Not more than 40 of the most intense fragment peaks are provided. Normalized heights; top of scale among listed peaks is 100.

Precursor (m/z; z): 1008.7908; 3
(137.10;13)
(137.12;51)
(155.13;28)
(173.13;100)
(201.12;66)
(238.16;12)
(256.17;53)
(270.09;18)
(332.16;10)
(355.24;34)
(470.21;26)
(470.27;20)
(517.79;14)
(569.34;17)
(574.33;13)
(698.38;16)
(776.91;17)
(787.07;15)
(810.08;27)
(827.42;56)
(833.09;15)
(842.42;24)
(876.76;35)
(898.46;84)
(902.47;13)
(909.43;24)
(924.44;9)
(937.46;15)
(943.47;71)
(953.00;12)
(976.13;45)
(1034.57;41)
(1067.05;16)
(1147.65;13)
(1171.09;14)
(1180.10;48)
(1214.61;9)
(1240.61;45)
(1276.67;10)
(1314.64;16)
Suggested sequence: SLMS(ph)S(ph)PEDLTK(+8)DFEELK(+8)AEEVDVTK(+8)
Chance of being right: 98%
Elemental formula: C104[13C]18H200N22[15N]6O53P2S
Theoretical neutral mass: 3023.3437 Da
Bond coverage: 17 of 24
Protein match: Microtubule-associated protein 1B (MAP1B, P46821)
Precursor neutral mass: 3023.351 Da
Marked peaks: 137.12 y1-H2O, 155.13 y1, 173.13 a2, 201.12 b2, 238.16 y2-H2O, 256.17 y2, 332.16 b3, 355.24 y3, 470.27 y4, 517.79 y9^2+, 569.34 y5, 574.33 y10^2+, 698.38 y6, 776.91 y13^2+, 827.42 y7, 898.46 y8, 902.47 y15^2+, 953.00 y16^2+, 976.13 prec-H3PO4^3+, 1034.57 y9, 1067.05 y18^2+, 1147.65 y10, 1171.09 y20-H2O^2+, 1180.10 y20^2+, 1214.61 y21-H3PO4^2+

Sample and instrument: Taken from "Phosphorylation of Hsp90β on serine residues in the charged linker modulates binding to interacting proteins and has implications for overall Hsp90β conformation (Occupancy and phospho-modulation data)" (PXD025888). Material from Homo sapiens was analysed. The mass spectrometer used for acquisition was Orbitrap Fusion.